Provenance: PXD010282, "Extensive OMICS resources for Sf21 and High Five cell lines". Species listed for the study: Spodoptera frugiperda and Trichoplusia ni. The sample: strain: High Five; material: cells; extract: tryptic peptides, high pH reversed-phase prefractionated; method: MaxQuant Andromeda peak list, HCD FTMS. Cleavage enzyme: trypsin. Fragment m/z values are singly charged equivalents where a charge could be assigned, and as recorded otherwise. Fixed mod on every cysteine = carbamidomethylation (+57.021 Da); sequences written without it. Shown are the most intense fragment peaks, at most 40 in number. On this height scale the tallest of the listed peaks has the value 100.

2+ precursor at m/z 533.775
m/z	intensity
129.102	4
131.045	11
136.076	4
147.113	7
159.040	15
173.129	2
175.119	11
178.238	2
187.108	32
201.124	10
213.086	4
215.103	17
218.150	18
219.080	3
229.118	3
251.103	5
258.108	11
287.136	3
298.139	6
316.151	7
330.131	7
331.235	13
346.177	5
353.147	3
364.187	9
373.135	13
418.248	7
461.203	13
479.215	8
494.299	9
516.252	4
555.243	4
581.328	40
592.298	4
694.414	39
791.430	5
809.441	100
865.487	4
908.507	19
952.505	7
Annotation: 129.102 -> y1-H2O, 131.045 -> a1, 136.076 -> immonium Y, 147.113 -> y1, 159.040 -> b1, 187.108 -> int. VD-CO, 201.124 -> y2-NH3, 215.103 -> int. VD, 218.150 -> y2, 229.118 -> int. DL, 251.103 -> int. SY, 258.108 -> b2, 298.139 -> int. DLS-H2O, 316.151 -> int. DLS, 331.235 -> y3, 346.177 -> int. LSY-H2O, 364.187 -> int. LSY, 373.135 -> b3, 479.215 -> int. DLSY, 494.299 -> y4, 555.243 -> b5-H2O, 581.328 -> y5, 694.414 -> y6, 791.430 -> y7-H2O, 809.441 -> y7, 908.507 -> y8
Best hit: (carb)-DVDLSYIAK
Confidence: strong, 90%
Mods: carbamylation on the N-terminus
Calculated mass: 1065.5342 Da
Explained intensity: 85%
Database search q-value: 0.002
Measured neutral mass: 1065.535 Da